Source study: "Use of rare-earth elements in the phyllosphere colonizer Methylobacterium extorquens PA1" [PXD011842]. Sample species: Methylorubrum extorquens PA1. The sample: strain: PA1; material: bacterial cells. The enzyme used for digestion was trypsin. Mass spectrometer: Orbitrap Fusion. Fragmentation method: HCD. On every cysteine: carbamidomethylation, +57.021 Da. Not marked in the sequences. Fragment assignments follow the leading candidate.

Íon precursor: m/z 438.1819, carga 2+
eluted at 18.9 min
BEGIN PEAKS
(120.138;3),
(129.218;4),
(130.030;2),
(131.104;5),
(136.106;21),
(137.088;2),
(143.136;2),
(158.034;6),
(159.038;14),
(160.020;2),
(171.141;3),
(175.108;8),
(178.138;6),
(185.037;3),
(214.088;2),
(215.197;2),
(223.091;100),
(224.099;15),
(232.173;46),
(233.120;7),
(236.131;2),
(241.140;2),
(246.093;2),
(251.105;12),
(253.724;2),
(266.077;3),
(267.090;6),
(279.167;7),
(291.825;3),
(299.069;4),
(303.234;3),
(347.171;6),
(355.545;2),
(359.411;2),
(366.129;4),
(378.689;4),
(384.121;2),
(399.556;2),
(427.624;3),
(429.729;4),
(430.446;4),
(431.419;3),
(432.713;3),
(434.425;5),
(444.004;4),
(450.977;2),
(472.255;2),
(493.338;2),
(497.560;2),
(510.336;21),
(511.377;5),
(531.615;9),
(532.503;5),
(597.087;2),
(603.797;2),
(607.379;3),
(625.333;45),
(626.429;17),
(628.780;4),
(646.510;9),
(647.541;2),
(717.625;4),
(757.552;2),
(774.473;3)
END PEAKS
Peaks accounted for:
347.17  y3
251.11  b2
366.13  b3
Ranking:
* SYDYDGR [35%]
Precursor neutral mass: 874.349 Da